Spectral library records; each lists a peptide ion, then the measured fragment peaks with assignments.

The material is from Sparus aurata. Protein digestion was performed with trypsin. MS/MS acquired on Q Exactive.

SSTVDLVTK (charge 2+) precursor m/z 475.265
70.066 21
72.081 100 imm. V
74.061 47 imm. T
84.045 37
84.081 23 imm. K-17
86.097 74 imm. L/I
101.071 10
102.055 27
104.053 9
120.081 10
129.066 28
129.102 32 y1-18
130.086 15 y1-17
136.076 9
147.076 59 a2
147.113 29 y1
155.118 13
171.149 27
173.128 91 internal TV-28
175.071 31 b2
175.119 10
183.113 14 internal TV-18
189.087 13 internal ST
199.144 9
201.123 22 internal TV
229.118 11 internal DL
230.150 8 y2-18
240.097 8
248.160 37 y2
258.108 18 b3-18
316.150 13 internal TVD
328.186 13 internal VDL
347.229 12 y3
413.737 22
429.234 11 internal TVDL
460.312 13 y4
575.339 44 y5
674.407 29 y6
748.335 11
775.454 20 y7
How sure: 99%

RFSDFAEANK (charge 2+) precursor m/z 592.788
84.045 10 imm. E-18
84.081 55 imm. K-17
86.097 38
87.056 10 imm. N
92.652 9
92.655 14
102.055 12 imm. E
110.071 26
120.081 45 imm. F
129.102 100 y1-18
130.086 31 y1-17
147.112 41 y1
209.092 13
226.118 26
234.144 20
244.129 14 y2-17
261.155 19 y2
273.133 10
297.156 7
301.129 11
317.217 8
332.192 8 y3
355.069 8
461.234 7 y4
506.235 28 b4
584.275 10 precursor-17^2
653.304 19 b5
691.316 20
696.346 7 a6
724.338 17 b6
763.308 6
810.386 12
825.385 12 a7
838.378 19
853.383 37 b7
896.422 11
923.469 12
924.410 17
951.463 10
1039.454 13
How sure: 99%